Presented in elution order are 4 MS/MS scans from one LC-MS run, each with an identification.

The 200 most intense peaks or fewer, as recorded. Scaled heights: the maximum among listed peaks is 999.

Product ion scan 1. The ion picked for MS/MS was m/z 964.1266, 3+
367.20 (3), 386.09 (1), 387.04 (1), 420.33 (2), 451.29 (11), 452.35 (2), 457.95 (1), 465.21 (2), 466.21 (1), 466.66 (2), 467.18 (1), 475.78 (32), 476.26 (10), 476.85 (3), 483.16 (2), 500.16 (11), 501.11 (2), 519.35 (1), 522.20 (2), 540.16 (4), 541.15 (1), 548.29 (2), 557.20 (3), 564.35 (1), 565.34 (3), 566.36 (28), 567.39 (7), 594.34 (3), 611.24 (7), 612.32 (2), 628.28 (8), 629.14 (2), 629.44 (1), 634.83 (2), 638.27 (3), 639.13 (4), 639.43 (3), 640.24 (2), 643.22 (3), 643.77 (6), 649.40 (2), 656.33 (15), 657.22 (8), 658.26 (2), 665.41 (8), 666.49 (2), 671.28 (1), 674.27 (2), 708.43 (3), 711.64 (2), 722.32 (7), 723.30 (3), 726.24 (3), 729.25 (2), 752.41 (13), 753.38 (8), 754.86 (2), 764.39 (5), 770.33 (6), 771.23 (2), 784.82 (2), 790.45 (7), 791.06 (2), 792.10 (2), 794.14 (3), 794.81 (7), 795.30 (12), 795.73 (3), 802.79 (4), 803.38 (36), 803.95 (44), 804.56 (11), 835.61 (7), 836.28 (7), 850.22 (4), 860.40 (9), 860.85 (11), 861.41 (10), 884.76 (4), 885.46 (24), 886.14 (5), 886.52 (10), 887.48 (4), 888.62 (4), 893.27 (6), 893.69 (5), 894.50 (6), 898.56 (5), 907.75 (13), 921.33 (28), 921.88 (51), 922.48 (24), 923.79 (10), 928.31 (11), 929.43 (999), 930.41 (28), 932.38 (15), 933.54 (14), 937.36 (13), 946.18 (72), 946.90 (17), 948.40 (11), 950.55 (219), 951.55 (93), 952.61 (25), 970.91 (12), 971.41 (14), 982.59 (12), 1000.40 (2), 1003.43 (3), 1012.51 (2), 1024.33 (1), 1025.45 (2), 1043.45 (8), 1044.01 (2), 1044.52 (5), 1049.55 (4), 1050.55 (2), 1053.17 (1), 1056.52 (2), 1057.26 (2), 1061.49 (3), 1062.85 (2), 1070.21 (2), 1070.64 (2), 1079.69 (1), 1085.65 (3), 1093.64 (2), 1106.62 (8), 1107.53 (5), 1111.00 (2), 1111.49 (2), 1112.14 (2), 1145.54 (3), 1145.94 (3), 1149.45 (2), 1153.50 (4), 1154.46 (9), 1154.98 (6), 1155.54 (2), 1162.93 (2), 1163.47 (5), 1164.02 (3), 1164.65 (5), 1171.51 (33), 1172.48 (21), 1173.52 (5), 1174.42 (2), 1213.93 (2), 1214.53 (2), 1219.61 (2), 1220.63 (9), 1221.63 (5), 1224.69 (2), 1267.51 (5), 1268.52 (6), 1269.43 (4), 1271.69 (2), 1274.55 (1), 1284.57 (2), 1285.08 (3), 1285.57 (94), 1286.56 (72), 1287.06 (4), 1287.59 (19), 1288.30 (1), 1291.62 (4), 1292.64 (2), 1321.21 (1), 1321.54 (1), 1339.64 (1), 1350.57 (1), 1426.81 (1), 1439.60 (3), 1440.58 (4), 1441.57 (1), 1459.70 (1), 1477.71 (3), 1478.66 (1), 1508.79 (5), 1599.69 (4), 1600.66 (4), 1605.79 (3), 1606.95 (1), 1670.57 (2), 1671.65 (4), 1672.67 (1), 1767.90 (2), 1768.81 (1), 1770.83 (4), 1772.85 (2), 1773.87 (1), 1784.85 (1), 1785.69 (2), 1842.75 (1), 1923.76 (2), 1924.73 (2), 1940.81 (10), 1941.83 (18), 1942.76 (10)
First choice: [+304.2071]-C[+57.0215]EQYASQNPGC[+57.0215]ANGVPTSVDK[+304.2071]
Est. probability: 90%
Annotation: y6(2+) 475.78 | y2 566.36 | y2+i 567.39 | y13(2+) 803.38 | b4 885.46 | b14(2+) 921.88 | y6 950.55 | y6+i 951.55 | b7 1171.51 | b7+i 1172.48 | b8 1285.57 | b8+i 1286.56

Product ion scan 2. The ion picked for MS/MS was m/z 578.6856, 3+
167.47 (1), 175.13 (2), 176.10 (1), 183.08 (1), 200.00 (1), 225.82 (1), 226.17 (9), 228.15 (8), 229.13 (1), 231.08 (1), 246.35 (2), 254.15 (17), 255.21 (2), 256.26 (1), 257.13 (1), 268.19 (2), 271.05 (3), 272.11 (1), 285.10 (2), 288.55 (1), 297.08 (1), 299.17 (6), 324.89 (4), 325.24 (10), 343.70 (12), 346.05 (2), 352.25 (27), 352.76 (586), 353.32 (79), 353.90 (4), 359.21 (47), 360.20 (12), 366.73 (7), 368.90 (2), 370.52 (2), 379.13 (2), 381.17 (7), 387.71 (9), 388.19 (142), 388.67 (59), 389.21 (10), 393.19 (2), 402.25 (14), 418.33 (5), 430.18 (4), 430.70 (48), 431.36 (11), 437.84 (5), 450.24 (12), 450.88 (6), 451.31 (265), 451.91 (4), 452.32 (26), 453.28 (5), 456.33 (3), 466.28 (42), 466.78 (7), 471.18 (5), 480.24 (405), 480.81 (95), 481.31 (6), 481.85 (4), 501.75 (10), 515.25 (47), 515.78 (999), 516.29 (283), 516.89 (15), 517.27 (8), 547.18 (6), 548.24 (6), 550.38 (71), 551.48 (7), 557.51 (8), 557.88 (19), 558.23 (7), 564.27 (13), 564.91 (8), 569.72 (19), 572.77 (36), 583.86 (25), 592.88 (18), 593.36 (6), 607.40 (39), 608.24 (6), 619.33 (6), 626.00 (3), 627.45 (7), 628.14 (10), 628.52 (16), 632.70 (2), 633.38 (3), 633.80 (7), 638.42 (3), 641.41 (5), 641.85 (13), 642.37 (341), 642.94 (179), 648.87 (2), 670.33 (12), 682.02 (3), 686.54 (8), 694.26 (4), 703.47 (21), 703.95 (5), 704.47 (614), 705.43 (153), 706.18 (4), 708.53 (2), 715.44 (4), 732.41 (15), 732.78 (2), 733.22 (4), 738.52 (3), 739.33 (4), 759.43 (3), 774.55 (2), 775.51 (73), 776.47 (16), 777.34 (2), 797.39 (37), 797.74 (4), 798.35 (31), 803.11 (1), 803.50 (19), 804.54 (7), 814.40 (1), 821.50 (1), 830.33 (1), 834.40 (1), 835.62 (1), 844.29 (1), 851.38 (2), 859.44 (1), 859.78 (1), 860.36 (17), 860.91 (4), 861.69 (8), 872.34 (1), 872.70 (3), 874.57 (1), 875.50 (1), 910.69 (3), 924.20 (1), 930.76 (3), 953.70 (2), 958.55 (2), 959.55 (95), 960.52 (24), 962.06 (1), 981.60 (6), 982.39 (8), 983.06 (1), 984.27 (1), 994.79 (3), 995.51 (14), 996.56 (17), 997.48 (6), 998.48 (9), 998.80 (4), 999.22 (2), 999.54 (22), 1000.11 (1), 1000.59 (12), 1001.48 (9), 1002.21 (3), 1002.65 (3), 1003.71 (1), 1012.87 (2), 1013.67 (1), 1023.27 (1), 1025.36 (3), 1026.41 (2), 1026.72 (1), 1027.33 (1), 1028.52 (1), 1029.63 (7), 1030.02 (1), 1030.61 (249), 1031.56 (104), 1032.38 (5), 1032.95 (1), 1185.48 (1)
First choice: [+304.2071]-N[+0.9840]GVGVAGVAPGVK[+304.2071]
Est. probability: 90%
Annotation: y4(2+) 352.76 | y5(2+) 388.19 | b7(2+) 430.70 | y1 451.31 | y7(2+) 466.28 | b8(2+) 480.24 | b9(2+) 515.78 | y2 550.38 | y2+i 551.48 | precursor-H2O(3+) 572.77 | b11-H2O(2+) 583.86 | y3 607.40 | y3+i 608.24 | b12(2+) 642.37 | y4 704.47 | y4+i 705.43 | y5 775.51 | y5+i 776.47 | b8 959.55 | b8+i 960.52 | b9 1030.61 | b9+i 1031.56

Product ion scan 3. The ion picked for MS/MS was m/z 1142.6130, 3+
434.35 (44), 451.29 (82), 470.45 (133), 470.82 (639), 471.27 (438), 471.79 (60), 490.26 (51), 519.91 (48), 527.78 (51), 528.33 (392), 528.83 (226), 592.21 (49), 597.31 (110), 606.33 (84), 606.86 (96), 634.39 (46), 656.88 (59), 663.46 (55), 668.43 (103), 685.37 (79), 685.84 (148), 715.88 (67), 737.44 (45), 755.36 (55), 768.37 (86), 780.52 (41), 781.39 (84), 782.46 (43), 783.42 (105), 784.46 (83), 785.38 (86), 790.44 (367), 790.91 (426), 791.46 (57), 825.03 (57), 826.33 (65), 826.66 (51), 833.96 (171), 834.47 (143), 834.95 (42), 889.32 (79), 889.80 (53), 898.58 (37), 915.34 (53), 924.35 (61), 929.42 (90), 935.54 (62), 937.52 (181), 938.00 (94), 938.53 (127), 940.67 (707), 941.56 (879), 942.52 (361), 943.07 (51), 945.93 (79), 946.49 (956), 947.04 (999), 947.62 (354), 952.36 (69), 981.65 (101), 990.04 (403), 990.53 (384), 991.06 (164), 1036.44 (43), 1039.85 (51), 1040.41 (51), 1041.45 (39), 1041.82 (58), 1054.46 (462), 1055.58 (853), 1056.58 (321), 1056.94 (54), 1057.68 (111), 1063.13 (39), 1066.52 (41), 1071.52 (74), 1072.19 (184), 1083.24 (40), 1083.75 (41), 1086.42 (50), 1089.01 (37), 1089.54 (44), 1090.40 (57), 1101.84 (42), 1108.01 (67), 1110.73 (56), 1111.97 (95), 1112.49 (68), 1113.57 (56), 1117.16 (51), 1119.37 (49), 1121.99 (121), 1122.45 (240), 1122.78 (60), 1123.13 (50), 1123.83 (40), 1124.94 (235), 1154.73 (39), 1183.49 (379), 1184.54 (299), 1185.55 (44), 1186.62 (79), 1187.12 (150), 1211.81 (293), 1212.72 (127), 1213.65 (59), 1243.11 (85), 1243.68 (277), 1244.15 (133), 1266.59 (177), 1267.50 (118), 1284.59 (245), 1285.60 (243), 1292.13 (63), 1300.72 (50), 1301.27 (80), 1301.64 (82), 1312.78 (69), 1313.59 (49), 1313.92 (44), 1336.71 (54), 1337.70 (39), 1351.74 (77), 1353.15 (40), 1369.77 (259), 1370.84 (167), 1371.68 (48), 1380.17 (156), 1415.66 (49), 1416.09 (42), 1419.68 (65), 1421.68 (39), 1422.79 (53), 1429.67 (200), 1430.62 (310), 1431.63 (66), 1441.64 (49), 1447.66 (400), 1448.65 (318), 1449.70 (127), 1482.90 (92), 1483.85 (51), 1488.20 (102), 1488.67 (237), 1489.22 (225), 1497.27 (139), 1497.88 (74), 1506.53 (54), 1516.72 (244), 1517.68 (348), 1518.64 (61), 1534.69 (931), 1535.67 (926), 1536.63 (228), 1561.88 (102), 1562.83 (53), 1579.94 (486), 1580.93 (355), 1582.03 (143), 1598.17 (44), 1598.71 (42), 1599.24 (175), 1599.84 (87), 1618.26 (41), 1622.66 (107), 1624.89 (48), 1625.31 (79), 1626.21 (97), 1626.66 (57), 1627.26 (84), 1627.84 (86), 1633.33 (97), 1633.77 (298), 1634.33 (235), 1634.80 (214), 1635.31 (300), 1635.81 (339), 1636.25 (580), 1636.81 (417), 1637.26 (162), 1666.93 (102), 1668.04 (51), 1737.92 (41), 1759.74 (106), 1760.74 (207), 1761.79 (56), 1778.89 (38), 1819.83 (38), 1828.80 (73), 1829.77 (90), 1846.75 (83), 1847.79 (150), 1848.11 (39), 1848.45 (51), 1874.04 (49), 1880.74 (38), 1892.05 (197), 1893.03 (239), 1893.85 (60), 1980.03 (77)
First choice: [+304.2071]-EYASADIETYSPQSPLGTGVN[+0.9840]GK[+304.2071]K[+304.2071]
Est. probability: 99%
Annotation: y1 451.29 | y3(2+) 470.82 | y4(2+) 528.33 | b2 597.31 | y6(2+) 606.33 | b3 668.43 | b4 755.36 | y10(2+) 790.44 | b5 826.33 | y11(2+) 833.96 | y3 940.67 | b6 941.56 | b6+i 942.52 | y13(2+) 947.04 | y14(2+) 990.04 | b7 1054.46 | y4 1055.58 | y4+i 1056.58 | b18(2+) 1108.01 | y16(2+) 1122.45 | y5 1154.73 | b8 1183.49 | b8+i 1184.54 | y17(2+) 1187.12 | y6 1211.81 | y6+i 1212.72 | y18(2+) 1243.11 | b9-H2O 1266.59 | b9-H2O+i 1267.50 | b9 1284.59 | b9+i 1285.60 | y19(2+) 1300.72 | y7 1312.78 | y7+i 1313.59 | y8-H2O 1351.74 | y8 1369.77 | y8+i 1370.84 | y21(2+) 1380.17 | b10-H2O 1429.67 | b10 1447.66 | b10+i 1448.65 | y9 1482.90 | y9+i 1483.85 | y23(2+) 1497.27 | b11-H2O 1516.72 | b11 1534.69 | b11+i 1535.67 | y10-H2O 1561.88 | y10-H2O+i 1562.83 | y10 1579.94 | y10+i 1580.93 | y11 1666.93 | y11+i 1668.04 | b13 1759.74 | b14-H2O 1828.80 | b14 1846.75 | y13 1892.05 | y13+i 1893.03

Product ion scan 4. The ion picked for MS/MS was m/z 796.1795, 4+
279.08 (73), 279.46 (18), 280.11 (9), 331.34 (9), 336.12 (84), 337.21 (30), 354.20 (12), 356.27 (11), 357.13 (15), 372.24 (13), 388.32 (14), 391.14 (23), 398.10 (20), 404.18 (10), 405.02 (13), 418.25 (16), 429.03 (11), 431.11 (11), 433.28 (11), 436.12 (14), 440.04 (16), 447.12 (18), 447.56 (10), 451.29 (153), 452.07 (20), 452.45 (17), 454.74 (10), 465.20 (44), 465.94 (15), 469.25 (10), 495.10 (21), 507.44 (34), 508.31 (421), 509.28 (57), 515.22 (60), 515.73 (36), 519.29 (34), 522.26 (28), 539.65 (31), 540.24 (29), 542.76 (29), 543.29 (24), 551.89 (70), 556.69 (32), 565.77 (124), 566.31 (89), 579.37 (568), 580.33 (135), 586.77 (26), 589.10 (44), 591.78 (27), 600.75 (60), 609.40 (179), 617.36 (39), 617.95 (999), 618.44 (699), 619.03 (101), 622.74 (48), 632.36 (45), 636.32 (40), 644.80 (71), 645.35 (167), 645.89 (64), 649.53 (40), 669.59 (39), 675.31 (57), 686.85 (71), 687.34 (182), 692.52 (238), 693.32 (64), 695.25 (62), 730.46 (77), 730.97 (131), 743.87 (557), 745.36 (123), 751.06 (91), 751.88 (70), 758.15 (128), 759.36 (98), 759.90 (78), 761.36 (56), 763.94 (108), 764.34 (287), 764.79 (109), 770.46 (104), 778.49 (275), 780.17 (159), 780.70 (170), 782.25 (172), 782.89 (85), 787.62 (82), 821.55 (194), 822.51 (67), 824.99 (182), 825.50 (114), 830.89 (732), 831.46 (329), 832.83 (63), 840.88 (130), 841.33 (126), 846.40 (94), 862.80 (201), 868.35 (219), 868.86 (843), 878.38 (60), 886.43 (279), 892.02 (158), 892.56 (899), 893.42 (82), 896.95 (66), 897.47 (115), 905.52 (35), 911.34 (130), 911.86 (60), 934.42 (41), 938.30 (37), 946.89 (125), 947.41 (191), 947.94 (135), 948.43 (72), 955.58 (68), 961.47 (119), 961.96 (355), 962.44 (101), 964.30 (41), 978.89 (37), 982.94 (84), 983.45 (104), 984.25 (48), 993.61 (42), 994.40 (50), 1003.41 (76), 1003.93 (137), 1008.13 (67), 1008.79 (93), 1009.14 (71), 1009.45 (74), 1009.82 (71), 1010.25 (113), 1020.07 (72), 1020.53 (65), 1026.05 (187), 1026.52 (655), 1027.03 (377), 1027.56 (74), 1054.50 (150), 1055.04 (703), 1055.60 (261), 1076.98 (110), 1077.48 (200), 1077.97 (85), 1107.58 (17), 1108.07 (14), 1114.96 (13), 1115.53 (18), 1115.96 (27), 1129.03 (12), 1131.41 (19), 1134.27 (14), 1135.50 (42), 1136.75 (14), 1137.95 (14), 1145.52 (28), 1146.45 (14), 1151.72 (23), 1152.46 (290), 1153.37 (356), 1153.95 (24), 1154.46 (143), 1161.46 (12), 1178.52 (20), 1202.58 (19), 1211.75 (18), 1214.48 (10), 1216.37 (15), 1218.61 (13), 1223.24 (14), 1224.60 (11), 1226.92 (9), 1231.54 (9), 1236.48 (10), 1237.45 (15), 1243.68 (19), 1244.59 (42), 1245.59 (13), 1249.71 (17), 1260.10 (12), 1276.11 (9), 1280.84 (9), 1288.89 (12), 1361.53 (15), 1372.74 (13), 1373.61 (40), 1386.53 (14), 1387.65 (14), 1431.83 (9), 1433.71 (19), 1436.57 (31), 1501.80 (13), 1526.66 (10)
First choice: [+304.2071]-LTIW[+3.9949]GNHSATQYPDIFHAEIAGK[+304.2071]
Est. probability: 85%
Annotation: y1 451.29 | y2 508.31 | y2+i 509.28 | b2 519.29 | b7(2+) 565.77 | y3 579.37 | y3+i 580.33 | b8(2+) 609.40 | b9(2+) or y9(2+) 645.35 | y4 692.52 | b17(3+) 764.34 | y5 821.55 | b19(3+) 830.89 | b12(2+) 840.88 | b20(3+) 868.86 | y6 892.56 | y6+i 893.42 | y13(2+) 897.47 | y14(2+) or b14(2+) 947.41 | y15(2+) 982.94 | b6 993.61 | y16(2+) 1026.52 | b16(2+) 1076.98

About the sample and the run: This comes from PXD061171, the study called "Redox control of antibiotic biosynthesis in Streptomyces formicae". The sample derives from Streptomyces formicae. Experimental condition: material: whole-cell biomass; medium: SFM agar; time: 5 days growth. The digestion used trypsin. Mass spectrometer: Orbitrap Eclipse. Fragmentation method: CID. The fragment scans are low resolution (about ±0.5 m/z).